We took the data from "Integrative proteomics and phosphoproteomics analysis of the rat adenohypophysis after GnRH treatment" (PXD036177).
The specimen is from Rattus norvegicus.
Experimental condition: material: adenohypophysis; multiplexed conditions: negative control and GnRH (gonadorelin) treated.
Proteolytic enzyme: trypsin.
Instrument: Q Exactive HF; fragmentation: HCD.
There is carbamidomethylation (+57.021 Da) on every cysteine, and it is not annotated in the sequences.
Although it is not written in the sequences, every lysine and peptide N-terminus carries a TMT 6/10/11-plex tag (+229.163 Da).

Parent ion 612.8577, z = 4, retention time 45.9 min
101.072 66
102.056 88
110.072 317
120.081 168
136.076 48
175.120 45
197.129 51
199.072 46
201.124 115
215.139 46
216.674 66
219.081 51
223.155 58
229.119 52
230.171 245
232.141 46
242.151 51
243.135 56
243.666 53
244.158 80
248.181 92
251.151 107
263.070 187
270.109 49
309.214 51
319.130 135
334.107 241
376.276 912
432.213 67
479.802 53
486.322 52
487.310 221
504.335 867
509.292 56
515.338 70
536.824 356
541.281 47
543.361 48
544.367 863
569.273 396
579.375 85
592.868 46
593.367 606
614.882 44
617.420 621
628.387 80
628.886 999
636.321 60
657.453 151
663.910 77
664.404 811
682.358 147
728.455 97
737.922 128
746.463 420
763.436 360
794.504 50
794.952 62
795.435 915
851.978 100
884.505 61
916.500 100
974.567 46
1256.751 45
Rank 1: KELENLAAM[+15.9949]DLELQK [0.99]
Mods: oxidation on M9 | Molecular formula: C99[13C]12H189N22[15N]3O33S | Error: +4.2 ppm | Share of listed intensity explained: 68% | Observed mass: 2447.402 Da | Stretches of unproven order: K1-E4
Explained peaks:
* 376.28 = y1+ +K
* 504.34 = y2+ +Q
* 617.42 = y3+ +L
* 309.21 = y3++
* 746.46 = y4+ +E
* 974.57 = y6+ +DL
* 479.80 = b4++
* 536.82 = b5++ +N
* 593.37 = b6++ +L
* 628.89 = b7++ +A
* 664.40 = b8++ +A
* 737.92 = b9++ +M[+15.9949]
* 795.44 = b10++ +D
* 851.98 = b11++ +L
* 916.50 = b12++ +E
* 486.32 = y2-H2O+
* 487.31 = y2-NH3+
* 244.16 = y2-NH3++
* 728.46 = y4-H2O+
* 201.12 = int. DL-CO
* 215.14 = int. EL-CO
* 219.08 = int. AM[+15.9949]
* 229.12 = int. DL
* 242.15 = int. LQ
* 243.14 = int. EL
* 263.07 = int. M[+15.9949]D
* 334.11 = int. AM[+15.9949]D
* 101.07 = Q immonium
* 102.06 = E immonium
* 230.17 = whole tag